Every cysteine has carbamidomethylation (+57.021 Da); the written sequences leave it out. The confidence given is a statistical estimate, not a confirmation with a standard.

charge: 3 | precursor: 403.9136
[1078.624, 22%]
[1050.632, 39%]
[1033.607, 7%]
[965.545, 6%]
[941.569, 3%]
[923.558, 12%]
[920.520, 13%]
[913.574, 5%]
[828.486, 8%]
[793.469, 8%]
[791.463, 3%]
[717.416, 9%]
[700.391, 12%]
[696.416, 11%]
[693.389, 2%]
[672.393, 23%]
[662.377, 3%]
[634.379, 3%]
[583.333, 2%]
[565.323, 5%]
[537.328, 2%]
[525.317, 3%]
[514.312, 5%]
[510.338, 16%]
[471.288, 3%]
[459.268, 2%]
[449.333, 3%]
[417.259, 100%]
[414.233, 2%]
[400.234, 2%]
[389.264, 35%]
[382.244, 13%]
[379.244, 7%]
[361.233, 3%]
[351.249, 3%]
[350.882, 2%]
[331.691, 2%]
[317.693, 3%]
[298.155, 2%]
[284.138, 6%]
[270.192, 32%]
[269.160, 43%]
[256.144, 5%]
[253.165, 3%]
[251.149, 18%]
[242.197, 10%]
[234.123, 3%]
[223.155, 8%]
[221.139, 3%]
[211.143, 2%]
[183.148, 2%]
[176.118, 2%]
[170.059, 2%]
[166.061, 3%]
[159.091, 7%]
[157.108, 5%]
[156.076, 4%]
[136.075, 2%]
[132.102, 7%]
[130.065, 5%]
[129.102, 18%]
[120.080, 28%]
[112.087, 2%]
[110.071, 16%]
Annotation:
| m/z | ion |
|---|---|
| 132.102 | y1+ |
| 269.160 | y2+ |
| 382.244 | y3+ |
| 510.338 | y4+ |
| 696.416 | y5+ |
| 793.469 | y6+ |
| 270.192 | b2+ |
| 417.259 | b3+ |
| 514.312 | b4+ |
| 700.391 | b5+ |
| 828.486 | b6+ |
| 941.569 | b7+ |
| 471.288 | b7++ |
| 1078.624 | b8+ |
| 251.149 | y2-H2O+ |
| 253.165 | b2-NH3+ |
| 400.234 | b3-NH3+ |
| 923.558 | b7-H2O+ |
| 242.197 | a2+ |
| 389.264 | a3+ |
| 672.393 | a5+ |
| 913.574 | a7+ |
| 1050.632 | a8+ |
| 256.144 | int. PW-CO |
| 284.138 | int. PW |
| 379.244 | int. KLH |
| 525.317 | int. PWKL |
| 565.323 | int. WKLH |
| 662.377 | int. PWKLH |
| 110.071 | immonium H |
| 112.087 | immonium R-NH3 |
| 120.080 | immonium F |
| 159.091 | immonium W |
Best hit: RLFPWKLHI
Probability correct: 99%
Molecular formula: C61H92N16O10
Calculated monoisotopic mass: 1208.7182 Da
Error: +0.6 ppm
Intensity explained: 80%
Protein: Neutrophil cytosol factor 4 (NCF4, Q15080)
Residues the ladder does not order: R1-L2

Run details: The sample: organism: Homo sapiens infected with Mycobacterium bovis BCG; strain: THP-1; material: macrophage-like cells (PMA-differentiated); treatment: infection with BCG-GFP; extract: HLA class I-bound peptides (W6/32 immunoprecipitation); fraction: pooled even HPLC fractions. No enzymatic digestion preceded the measurement of these peptides. Mass spectrometer used: Orbitrap Fusion Lumos.